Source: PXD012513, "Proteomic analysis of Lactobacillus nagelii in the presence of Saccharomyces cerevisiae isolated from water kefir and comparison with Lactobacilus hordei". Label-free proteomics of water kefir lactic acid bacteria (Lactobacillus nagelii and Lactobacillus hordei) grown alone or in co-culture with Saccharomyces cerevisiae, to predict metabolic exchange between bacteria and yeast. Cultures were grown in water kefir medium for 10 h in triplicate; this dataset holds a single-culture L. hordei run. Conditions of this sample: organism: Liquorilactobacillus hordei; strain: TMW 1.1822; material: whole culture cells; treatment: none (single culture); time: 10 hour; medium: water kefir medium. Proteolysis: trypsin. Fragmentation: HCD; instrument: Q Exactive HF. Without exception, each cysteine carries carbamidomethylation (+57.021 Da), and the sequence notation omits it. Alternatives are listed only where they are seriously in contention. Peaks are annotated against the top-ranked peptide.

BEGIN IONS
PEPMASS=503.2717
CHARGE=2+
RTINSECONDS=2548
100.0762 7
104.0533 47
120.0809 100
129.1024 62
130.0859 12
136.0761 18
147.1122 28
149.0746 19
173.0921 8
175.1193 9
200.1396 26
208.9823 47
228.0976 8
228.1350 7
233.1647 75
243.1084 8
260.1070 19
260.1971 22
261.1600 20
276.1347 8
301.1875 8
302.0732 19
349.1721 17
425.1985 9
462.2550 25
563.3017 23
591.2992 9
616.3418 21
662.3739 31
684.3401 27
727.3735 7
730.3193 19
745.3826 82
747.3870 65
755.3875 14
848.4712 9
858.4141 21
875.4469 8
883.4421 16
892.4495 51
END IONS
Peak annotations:
- y1, 147.1122
- y2, 260.1971
- y5, 616.3418
- y6, 745.3826
- y7, 892.4495
- b2, 261.1600
- y1-18, 129.1024
- y1-17, 130.0859
- y6-18, 727.3735
- a2, 233.1647
- internal-NI-28, 200.1396
- internal-NI, 228.1350
- internal-NQ, 243.1084
- immonium F, 120.0809
Shortlist:
1. IFENQNIK: 99%
Mods: none
Molecular formula: C45H72N12O14
Calculated mass: 1004.5291 Da
Precursor mass error: -0.2 ppm
Explained intensity: 51%
Backbone bonds with an ion: 5 of 7
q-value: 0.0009
Protein match: Probable succinyl-diaminopimelate desuccinylase (BSQ49_02210, A0A3Q8CB98)
Organism: Liquorilactobacillus hordei
Likely co-fragmented peptide: MQGVEISDK, charge 2, m/z 503.75; its peaks: b2 260.1070, y3 349.1721, y4 462.2550, y5 591.2992, y7 747.3870, y8 875.4469